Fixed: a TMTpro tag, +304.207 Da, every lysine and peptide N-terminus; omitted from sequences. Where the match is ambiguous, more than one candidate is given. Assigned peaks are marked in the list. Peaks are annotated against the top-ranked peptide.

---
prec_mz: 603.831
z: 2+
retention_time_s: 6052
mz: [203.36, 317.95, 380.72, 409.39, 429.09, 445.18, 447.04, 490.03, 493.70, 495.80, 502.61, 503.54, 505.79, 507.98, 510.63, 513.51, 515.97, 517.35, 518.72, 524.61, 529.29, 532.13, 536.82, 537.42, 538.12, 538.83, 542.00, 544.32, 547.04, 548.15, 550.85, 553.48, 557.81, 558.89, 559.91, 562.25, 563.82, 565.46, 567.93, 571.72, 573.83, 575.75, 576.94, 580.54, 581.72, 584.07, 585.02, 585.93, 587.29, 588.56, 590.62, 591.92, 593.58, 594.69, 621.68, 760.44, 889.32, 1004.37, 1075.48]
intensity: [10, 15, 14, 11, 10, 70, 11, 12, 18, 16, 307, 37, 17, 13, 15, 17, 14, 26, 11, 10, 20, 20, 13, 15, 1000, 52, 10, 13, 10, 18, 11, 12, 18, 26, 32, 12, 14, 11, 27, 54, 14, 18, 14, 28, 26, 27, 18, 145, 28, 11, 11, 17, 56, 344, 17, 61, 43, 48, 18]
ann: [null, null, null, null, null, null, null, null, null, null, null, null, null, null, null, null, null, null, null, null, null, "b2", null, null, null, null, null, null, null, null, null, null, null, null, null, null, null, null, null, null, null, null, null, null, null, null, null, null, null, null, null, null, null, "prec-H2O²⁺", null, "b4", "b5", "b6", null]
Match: LNDLEDAL
Est. probability: 90%
Lower-ranked matches: none close
Formula: C46[13C]7H88N10[15N]2O19
Calculated monoisotopic mass: 1205.6464 Da
Share of listed intensity explained: 17%
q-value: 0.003
Observed mass: 1205.647 Da
Cleavage: one end was not made by the enzyme
Order not fixed by the main ion series: L1-N2, D3-L4, A7-L8

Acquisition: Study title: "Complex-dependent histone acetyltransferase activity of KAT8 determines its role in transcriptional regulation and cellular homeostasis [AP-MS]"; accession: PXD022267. Source species: Homo sapiens. Anti-FLAG M2 immunoprecipitation from THP-1 lysates, on-bead LysC/trypsin digestion, TMTpro 16-plex labelling, high-pH reversed-phase fractionation into superfractions; nanoAcquity UPLC, 50 cm EasySpray column, Orbitrap Fusion Lumos SPS-MS3. Sample details: strain: THP-1; material: cells, anti-FLAG immunoprecipitate; treatment: anti-FLAG pull-down; mixed bait: parental, FLAG-KANSL2, FLAG-KANSL3, FLAG-KAT8. Digestion enzyme: trypsin. Acquired on Orbitrap Fusion Lumos with CID. MS2 resolution: low (0.5 m/z tolerance).